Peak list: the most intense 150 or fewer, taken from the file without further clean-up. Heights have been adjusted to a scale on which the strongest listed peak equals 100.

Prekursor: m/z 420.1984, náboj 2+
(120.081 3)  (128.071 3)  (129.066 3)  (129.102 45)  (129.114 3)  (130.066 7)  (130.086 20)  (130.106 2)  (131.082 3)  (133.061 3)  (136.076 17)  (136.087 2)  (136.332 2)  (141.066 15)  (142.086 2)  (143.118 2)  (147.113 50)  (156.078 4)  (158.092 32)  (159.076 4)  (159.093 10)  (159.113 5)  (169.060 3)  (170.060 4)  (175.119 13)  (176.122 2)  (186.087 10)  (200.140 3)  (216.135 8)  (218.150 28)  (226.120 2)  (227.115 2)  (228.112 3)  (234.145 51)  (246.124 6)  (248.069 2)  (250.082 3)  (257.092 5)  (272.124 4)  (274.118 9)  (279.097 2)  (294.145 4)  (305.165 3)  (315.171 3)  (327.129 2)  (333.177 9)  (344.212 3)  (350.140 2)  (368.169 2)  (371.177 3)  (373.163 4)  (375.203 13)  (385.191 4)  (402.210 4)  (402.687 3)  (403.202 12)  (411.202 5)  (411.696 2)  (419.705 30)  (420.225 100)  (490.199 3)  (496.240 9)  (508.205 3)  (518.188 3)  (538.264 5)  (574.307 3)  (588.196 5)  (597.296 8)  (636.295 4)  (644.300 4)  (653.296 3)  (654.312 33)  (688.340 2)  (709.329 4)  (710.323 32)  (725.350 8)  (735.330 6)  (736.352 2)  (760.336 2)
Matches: {"NAGTYDAK": "99%"}
Modifications: none
Calculated mass: 838.3821 Da
Precursor mass error: +0.2 ppm
Matched intensity: 38%
Bonds covered: 7 of 7
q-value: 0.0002
Source protein: Tubulin polymerization-promoting protein family member 3 (TPPP3, Q9BW30)
Position in protein: 166-173
Measured neutral mass: 838.382 Da
Annotation: 147.113 y1 | 218.150 y2 | 333.177 y3 | 496.240 y4 | 597.296 y5 | 654.312 y6 | 725.350 y7 | 186.087 b2 | 129.102 y1-18 | 130.086 y1-17 | 200.140 y2-18 | 315.171 y3-18 | 636.295 y6-18 | 169.060 b2-17 | 327.129 b4-17 | 490.199 b5-17 | 158.092 a2 | 136.076 imm. Y

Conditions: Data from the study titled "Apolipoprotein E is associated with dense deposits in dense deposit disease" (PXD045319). The biological material was derived from Homo sapiens. The sample: material: laser-microdissected glomeruli (FFPE kidney biopsy). The protease used was trypsin.